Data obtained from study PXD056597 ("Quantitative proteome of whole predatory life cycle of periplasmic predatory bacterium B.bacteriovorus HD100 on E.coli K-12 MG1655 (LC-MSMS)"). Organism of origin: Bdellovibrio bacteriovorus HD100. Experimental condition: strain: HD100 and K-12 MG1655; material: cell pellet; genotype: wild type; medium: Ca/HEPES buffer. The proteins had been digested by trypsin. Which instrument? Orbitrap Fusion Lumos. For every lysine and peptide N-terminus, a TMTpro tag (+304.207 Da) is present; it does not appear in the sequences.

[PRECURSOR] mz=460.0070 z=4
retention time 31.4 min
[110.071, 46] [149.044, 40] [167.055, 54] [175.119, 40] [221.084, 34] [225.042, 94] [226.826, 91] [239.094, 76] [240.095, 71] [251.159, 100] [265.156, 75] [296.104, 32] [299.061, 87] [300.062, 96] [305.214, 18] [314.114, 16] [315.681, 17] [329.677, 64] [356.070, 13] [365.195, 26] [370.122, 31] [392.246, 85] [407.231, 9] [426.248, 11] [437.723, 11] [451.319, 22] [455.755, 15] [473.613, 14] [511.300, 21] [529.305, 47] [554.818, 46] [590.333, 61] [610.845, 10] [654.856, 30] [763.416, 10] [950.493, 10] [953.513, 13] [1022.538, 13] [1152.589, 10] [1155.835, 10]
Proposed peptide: SHEASGLKEDR, 99%
Molecular formula: C65[13C]14H131N19[15N]4O26
Calculated mass: 1835.9987 Da
Mass error: +0.1 ppm
Cleavages seen: 8 of 10
Organism: Bdellovibrio bacteriovorus
Observed mass: 1835.999 Da
Labelled peaks: [(175.119, "y1"), (426.248, "y4^2"), (511.300, "y6^2"), (554.818, "y7^2"), (590.333, "y8^2"), (654.856, "y9^2"), (392.246, "b1"), (529.305, "b2"), (265.156, "b2^2"), (329.677, "b3^2"), (365.195, "b4^2"), (473.613, "b8^3"), (110.071, "immonium H"), (305.214, "cleaved tag")]